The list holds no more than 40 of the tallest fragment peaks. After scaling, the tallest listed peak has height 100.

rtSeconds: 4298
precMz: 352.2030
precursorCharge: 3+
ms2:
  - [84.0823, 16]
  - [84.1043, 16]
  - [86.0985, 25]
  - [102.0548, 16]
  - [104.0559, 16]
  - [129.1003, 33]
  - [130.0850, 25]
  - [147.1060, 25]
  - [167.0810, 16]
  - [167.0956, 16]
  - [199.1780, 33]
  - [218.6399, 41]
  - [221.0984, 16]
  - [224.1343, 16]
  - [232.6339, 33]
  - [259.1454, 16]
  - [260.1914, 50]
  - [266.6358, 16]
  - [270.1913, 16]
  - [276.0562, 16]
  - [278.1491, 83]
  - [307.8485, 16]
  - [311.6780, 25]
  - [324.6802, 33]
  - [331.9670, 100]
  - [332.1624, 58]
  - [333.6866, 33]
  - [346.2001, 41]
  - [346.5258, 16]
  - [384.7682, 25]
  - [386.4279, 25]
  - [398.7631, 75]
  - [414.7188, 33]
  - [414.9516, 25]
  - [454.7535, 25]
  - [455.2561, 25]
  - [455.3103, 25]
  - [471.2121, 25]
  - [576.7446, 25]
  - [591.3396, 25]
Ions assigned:
- 591.34: y5
- 270.19: b2
- 232.63: b3^2
- 333.69: b5^2
- 454.75: b7^2
- 129.10: y1-H2O
- 130.09: y1-NH3
- 224.13: b3-NH3^2
- 324.68: b5-H2O^2
- 346.20: precursor-H2O^3
- 346.53: precursor-NH3^3
- 84.08: imm K-NH3
- 86.10: imm L/I
- 102.05: imm E
- 455.26: b7^2 M+1
Putative peptide: RLH[Carbamidomethyl]TTIEK (prob. 80%) or other (prob. 20%)
Precursor neutral mass: 1053.587 Da

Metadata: Digested with trypsin.